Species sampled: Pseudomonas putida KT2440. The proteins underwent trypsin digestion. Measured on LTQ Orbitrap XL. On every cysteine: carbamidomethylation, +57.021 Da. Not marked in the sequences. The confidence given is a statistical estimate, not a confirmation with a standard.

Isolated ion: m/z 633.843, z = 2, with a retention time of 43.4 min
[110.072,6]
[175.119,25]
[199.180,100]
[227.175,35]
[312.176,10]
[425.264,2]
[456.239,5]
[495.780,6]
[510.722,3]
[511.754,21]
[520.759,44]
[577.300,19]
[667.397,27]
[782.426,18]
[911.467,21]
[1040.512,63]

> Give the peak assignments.
199.180,a_2
1040.512,y_9
520.759,y_9(2+)
227.175,b_2
667.397,y_6
175.119,y_1
511.754,y_9-18(2+)
911.467,y_8
577.300,y_10(2+)
782.426,y_7
312.176,y_2
110.072,H immonium
456.239,y_8(2+)
425.264,y_3

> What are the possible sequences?
LIEEDGGKIHR
Match confidence: secure

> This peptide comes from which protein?
Small ribosomal subunit protein bS6 (rpsF, Q88DE8), residues 28 to 38.